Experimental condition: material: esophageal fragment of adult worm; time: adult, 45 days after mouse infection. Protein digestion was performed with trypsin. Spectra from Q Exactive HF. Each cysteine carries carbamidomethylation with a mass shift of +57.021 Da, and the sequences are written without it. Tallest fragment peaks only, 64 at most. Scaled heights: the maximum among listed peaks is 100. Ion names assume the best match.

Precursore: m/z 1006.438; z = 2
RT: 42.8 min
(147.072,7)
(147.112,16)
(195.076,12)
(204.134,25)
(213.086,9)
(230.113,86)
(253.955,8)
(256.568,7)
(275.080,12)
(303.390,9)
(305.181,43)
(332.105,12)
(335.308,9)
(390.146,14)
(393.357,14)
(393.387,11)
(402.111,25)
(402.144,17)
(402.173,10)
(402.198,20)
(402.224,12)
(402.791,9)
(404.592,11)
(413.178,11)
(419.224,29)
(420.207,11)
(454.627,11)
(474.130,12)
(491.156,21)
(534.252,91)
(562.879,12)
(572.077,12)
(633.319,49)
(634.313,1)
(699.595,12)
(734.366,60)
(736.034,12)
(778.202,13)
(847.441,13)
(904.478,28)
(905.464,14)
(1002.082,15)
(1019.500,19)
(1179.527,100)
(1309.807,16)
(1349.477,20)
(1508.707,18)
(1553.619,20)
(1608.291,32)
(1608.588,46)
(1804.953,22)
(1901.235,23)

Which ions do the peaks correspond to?
147.11: y1, 204.13: y2, 305.18: y3, 419.22: y4, 534.25: y5, 633.32: y6, 734.37: y7, 904.48: y9, 1019.50: y10, 1179.53: y11, 230.11: b2, 390.15: b3, 402.20: y4-NH3, 213.09: b2-NH3, 275.08: int(CN), 491.16: int(CNTD)

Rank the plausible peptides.
TQCNTDLCN[+0.9840]GLTVDNTGK
Chance of being right: 95%

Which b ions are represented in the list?
b2 and b3.

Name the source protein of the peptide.
Putative sm29; Sm29 (A0A3Q0KHJ2), residues 81 to 98; number of other genes with the same peptide: 1.